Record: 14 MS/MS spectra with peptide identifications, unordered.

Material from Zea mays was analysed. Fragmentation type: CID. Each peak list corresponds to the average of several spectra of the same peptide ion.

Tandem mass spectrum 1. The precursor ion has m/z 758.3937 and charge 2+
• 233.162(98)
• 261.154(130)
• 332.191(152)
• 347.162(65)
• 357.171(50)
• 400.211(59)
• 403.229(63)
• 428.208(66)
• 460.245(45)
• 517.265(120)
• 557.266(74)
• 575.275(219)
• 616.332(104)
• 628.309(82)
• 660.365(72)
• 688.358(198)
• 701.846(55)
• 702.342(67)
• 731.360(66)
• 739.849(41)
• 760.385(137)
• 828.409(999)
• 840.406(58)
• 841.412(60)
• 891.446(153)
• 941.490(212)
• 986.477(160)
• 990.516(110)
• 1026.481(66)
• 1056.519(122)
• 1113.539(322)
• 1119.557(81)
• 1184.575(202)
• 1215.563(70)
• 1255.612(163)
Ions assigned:
y8 828.409
y11 1113.539
b6 575.275
y9 941.490
y12 1184.575
b7 688.358
y13 1255.612
b3 332.191
b2 261.154
b11 1056.519
y5 517.265
y6 616.332
a2 233.162
y13++ 628.309
a7 660.365
y14++ M+1 702.342
y7 731.360
y3 347.162
b4 403.229
y14++ 701.846
AGDL internal 357.171
b5 460.245
Ranked matches:
  LFAAGDLPDVGLGDR: 0.99
Theoretical neutral mass: 1514.7729 Da

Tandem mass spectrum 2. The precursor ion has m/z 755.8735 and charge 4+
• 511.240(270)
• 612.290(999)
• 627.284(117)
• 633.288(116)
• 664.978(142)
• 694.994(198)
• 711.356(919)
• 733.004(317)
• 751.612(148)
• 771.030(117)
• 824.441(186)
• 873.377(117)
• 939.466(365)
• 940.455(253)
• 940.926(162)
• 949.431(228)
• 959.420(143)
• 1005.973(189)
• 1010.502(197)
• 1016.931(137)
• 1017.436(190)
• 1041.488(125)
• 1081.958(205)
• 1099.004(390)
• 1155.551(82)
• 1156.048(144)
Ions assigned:
y5 612.290
y6 711.356
b19++ 1099.004
y8 939.466
b19+++ 733.004
y4 511.240
y8 M+1 940.455
b16++ 949.431
b8 1010.502
b17++ 1005.973
y7 824.441
b16-NH3++ 940.926
parent-NH3++++ 751.612
b20++ M+1 1156.048
b18++ 1041.488
b16+++ 633.288
b20++ 1155.551
Ranked matches:
  KPWHSINFVC(cam)AHDGFTLADLVTYNSK: 0.90
Theoretical neutral mass: 3019.4651 Da

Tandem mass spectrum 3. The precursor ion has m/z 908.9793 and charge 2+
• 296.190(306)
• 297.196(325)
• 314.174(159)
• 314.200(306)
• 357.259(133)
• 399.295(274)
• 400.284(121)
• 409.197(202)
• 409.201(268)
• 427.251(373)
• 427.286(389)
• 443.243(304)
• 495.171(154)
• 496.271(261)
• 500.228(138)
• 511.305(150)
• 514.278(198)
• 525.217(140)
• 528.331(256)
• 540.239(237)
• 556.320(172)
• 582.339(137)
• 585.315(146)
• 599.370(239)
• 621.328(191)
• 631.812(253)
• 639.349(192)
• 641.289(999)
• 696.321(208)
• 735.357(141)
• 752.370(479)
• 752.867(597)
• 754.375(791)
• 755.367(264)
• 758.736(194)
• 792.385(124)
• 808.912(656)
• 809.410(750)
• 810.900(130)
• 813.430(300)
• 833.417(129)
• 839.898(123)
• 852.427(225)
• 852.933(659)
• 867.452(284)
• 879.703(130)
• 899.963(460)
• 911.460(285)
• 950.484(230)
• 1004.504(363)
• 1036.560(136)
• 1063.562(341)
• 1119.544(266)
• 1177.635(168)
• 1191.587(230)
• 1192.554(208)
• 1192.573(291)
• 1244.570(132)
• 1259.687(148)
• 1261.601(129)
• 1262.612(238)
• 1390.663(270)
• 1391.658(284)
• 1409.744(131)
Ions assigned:
y5 641.289
y6 754.375
y14++ M+1 809.410
y14++ 808.912
y13++ M+1 752.867
y13++ 752.370
parent-H2O++ 899.963
b4 427.286
LIEA internal 427.251
y8 1004.504
b10 1063.562
b3-H2O 296.190
b3 314.200
SLIE internal 443.243
b8 813.430
y7 867.452
y12 M+1 1391.658
a4 399.295
y12 1390.663
y3 409.201
y9 1119.544
y6 M+1 755.367
a5 528.331
y4 540.239
b9 950.484
y15++ 852.427
b12++ 639.349
b5 556.320
b12-H2O 1259.687
y11-NH3 1244.570
y11 1261.601
Ranked matches:
  ISLIEAADHILTMFDK: 0.99
Theoretical neutral mass: 1815.9441 Da

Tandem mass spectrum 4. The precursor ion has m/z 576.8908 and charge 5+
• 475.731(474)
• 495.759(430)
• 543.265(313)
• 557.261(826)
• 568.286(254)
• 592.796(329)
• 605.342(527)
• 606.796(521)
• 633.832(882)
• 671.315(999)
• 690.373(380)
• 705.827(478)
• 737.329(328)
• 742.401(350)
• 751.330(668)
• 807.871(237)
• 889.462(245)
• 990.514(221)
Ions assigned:
b11++ 671.315
y10++ 633.832
b9++ 557.261
b12++ 751.330
y5 605.342
b10++ 606.796
b8++ 475.731
y8++ 495.759
y11++ 690.373
y6 742.401
b5-NH3 568.286
y7 889.462
b13++ 807.871
y8 990.514
Ranked matches:
  KVEDINHNYVEC(cam)LLYTFHHLAHK: 0.90
Theoretical neutral mass: 2879.4177 Da

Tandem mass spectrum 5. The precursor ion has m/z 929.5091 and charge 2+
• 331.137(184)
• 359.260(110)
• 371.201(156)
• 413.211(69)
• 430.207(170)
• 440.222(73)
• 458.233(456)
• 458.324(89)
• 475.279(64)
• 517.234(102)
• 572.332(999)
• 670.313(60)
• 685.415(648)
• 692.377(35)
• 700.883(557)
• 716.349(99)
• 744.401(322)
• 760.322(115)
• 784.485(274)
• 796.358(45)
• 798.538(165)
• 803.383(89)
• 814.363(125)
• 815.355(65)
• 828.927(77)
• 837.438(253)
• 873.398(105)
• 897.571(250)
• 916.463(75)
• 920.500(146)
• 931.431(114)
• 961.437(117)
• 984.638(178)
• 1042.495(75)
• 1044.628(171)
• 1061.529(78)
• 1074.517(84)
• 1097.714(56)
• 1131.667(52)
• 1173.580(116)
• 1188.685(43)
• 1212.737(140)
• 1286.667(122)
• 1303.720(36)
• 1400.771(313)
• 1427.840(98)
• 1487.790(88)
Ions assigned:
y6 572.332
y7 685.415
y14++ 700.883
b4 458.233
y15++ 744.401
y14 1400.771
y8 784.485
y16++ 837.438
y9 897.571
y10 1044.628
b3 371.201
parent-H2O++ 920.500
b8 814.363
b12 1286.667
b9 961.437
b11 1173.580
y15 1487.790
b10 1074.517
y16-NH3++ 828.927
b4-H2O 440.222
b8 M+1 815.355
y5 475.279
b6 670.313
y11 1131.667
b8-H2O 796.358
y12 1188.685
y13 1303.720
y14-NH3++ 692.377
Ranked matches:
  LAWSPDGSFLVLPAGLSK: 0.99
Theoretical neutral mass: 1857.0036 Da

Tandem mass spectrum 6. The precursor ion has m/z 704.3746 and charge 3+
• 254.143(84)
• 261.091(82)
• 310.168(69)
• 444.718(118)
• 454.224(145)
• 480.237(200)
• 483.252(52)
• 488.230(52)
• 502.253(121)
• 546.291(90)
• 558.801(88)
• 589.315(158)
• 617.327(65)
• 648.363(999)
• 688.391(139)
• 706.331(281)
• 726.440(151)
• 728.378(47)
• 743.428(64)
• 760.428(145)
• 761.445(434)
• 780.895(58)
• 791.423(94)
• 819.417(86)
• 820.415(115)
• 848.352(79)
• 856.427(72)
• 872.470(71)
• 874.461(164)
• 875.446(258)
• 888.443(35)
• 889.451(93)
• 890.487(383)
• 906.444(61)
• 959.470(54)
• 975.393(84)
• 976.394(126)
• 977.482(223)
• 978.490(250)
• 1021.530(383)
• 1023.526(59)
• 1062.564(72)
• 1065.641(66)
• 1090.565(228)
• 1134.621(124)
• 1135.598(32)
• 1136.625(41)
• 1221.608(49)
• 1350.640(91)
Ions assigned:
y5 648.363
y6 761.445
y7 890.487
y8 1021.530
b6 706.331
b9 M+1 978.490
b10 1090.565
b9 977.482
b9-H2O++ 480.237
y9 1134.621
y8-H2O++ 502.253
b8-H2O++ 444.718
a7 791.423
b12 1350.640
y9-H2O++ 558.801
b7 819.417
ME internal 261.091
a10 1062.564
y7-H2O 872.470
y2 310.168
b8 906.444
b14++ 780.895
b9-H2O 959.470
b4 488.230
b11 1221.608
b8-H2O 888.443
Ranked matches:
  KETEFALSALMEIPLQYK: 0.99
Theoretical neutral mass: 2110.1020 Da

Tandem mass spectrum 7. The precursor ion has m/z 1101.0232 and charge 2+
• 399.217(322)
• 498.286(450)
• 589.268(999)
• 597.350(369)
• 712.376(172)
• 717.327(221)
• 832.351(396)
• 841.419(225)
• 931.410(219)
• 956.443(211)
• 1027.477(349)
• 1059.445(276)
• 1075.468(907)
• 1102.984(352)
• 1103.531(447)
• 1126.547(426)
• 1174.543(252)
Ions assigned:
y6 589.268
y11 1075.468
b5 498.286
b11 1126.547
y8 832.351
b6 597.350
b10 1027.477
b4 399.217
y12 1174.543
b8 841.419
y7 717.327
y9 931.410
b9 956.443
b7 712.376
Ranked matches:
  IDAVVVDEDAVGSVDQPGC(cam)GAK: 0.99
Theoretical neutral mass: 2200.0318 Da

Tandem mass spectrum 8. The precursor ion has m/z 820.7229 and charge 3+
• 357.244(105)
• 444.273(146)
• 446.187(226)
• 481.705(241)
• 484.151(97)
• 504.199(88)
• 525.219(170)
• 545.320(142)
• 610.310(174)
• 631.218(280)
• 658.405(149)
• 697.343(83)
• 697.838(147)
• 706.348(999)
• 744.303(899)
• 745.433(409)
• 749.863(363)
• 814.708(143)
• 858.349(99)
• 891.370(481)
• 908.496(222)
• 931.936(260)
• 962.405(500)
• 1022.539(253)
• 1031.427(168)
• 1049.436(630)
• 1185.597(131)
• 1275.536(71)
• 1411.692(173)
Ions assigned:
y12++ 706.348
b6 744.303
b9 1049.436
b8 962.405
b7 891.370
y7 745.433
y13++ 749.863
b5 631.218
y9 1022.539
b8++ 481.705
b7++ 446.187
y8 908.496
y12 1411.692
b9++ 525.219
b9-H2O 1031.427
y6 658.405
y12-NH3++ 697.838
y4 444.273
parent-H2O+++ 814.708
y5 545.320
y10 1185.597
y3 357.244
b14++ 858.349
b4 484.151
PEYN internal 504.199
y12-H2O++ 697.343
b11 1275.536
Ranked matches:
  HADC(cam)FLFASPEYNYSITSPLK: 0.99
Theoretical neutral mass: 2459.1467 Da

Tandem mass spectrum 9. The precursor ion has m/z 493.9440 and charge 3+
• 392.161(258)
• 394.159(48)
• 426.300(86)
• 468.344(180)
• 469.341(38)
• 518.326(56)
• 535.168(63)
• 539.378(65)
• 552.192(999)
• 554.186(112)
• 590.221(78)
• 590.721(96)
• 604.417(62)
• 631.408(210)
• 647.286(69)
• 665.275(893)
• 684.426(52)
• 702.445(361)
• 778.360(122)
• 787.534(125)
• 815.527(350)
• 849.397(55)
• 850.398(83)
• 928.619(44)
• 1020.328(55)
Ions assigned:
y4 552.192
y5 665.275
b6 702.445
b7 815.527
y3 392.161
b5 631.408
b4 468.344
a7 787.534
y6 778.360
y4-NH3 535.168
y7 849.397
b6-H2O 684.426
b8 928.619
b4 M+1 469.341
Ranked matches:
  KLLLYAIIC(cam)GC(cam)R: 0.99
Theoretical neutral mass: 1478.8102 Da

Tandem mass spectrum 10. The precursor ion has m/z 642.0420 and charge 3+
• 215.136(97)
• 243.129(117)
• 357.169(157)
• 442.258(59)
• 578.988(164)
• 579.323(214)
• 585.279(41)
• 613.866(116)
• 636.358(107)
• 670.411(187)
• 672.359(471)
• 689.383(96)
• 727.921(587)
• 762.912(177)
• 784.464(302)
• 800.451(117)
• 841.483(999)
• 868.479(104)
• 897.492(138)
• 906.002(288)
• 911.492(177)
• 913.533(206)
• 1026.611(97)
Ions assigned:
y15++ 841.483
y13++ 727.921
y6 672.359
y14++ 784.464
y16++ 906.002
y8 913.533
y12++ 670.411
b3 357.169
y16-NH3++ 897.492
b2 243.129
y7 800.451
y11++ 613.866
parent-NH3+++ 636.358
y9 1026.611
a2 215.136
b5 585.279
Ranked matches:
  LENIDLSLILKPASEIR: 0.99
Theoretical neutral mass: 1923.1041 Da

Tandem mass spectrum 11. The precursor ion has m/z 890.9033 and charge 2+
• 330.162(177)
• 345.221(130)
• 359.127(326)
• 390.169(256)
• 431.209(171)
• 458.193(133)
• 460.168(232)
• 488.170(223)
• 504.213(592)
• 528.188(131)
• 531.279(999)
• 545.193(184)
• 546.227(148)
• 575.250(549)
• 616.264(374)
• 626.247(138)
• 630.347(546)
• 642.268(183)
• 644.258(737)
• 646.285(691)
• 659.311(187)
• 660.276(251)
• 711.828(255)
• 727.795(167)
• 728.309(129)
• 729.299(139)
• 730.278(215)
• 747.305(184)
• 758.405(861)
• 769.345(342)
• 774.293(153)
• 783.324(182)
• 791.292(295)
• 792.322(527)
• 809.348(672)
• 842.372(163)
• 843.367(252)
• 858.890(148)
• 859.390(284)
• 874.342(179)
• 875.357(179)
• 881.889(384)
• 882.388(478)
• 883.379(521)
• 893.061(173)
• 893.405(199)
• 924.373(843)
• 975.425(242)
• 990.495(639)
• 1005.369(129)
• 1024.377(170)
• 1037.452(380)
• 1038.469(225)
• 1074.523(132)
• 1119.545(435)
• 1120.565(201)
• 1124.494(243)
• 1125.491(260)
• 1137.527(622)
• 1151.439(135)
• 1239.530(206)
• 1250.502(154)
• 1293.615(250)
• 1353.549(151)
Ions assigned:
y5 531.279
y7 758.405
b6 644.258
y9 990.495
y10 1137.527
y6 630.347
parent-NH3++ 882.388
parent-H2O++ 881.889
a6 616.264
y14++ 769.345
b3 359.127
b7 791.292
parent-CH4SO++ M+1 859.390
y13++ 711.828
y12 1293.615
b4 488.170
b5 545.193
b8-H2O 874.342
b8-H2O M+1 875.357
b11 1250.502
parent-CH4SO++ 858.890
b6-H2O 626.247
b10 1151.439
y3 345.221
b9-H2O 1005.369
Ranked matches:
  GWDEGVM(ox)TMQVGEVAR: 0.99
Theoretical neutral mass: 1779.7920 Da

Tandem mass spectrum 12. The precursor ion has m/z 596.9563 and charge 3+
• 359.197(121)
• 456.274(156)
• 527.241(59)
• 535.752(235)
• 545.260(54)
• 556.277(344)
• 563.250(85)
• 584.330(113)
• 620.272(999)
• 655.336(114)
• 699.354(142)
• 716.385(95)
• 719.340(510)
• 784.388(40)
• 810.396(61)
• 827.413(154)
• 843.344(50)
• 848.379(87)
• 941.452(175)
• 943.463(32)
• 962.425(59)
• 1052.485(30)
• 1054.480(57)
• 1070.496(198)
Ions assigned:
y6 620.272
y7 719.340
y6-CH4SO 556.277
b9++ 535.752
b9 1070.496
b8 941.452
b4 456.274
b7 827.413
b6 699.354
y3 359.197
y7-CH4SO 655.336
b5 584.330
y8 848.379
y5 563.250
b9-NH3++ 527.241
y9 962.425
y8-CH4SO 784.388
b9-H2O 1052.485
Ranked matches:
  KVEVQDQNEVGGM(ox)PSR: 0.99
Theoretical neutral mass: 1787.8472 Da

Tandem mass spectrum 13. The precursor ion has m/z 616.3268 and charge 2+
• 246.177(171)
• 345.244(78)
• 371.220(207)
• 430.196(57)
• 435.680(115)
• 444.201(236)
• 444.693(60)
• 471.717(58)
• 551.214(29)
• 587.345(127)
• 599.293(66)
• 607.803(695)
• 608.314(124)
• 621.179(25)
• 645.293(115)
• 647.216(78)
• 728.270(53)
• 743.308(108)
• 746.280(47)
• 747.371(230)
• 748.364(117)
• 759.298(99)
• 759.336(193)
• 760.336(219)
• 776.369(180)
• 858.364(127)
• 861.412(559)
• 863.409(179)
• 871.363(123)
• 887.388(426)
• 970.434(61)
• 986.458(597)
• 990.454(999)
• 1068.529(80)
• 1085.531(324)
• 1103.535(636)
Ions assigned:
y8 990.454
parent-NH3++ 607.803
y9 1103.535
b8 986.458
y7 861.412
b7 887.388
b9 1085.531
b7++ 444.201
y6 747.371
b3 371.220
b6 759.336
y2 246.177
y5 587.345
parent-NH3++ M+1 608.314
y6 M+1 748.364
b7-NH3++ 435.680
b5 645.293
y3 345.244
Ranked matches:
  KLENC(cam)NQVVK: 0.99
Theoretical neutral mass: 1230.6391 Da

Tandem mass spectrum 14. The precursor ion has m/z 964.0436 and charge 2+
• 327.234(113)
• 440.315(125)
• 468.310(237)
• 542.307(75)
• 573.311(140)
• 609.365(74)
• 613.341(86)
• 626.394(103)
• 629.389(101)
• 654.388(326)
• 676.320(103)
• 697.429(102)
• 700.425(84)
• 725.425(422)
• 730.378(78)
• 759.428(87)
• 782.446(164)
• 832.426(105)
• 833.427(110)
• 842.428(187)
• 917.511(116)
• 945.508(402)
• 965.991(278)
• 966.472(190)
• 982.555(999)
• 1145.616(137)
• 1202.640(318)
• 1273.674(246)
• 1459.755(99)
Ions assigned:
y11 982.555
b7 725.425
b9 945.508
b6 654.388
y13 1202.640
y14 1273.674
b5 468.310
b8 782.446
y12++ 573.311
y12 1145.616
a5 440.315
a9 917.511
a6 626.394
a7 697.429
y7 629.389
y15 1459.755
y8 700.425
y15++ 730.378
Ranked matches:
  IGAILWAGYPGQAGGLAIAK: 0.90
Theoretical neutral mass: 1926.0727 Da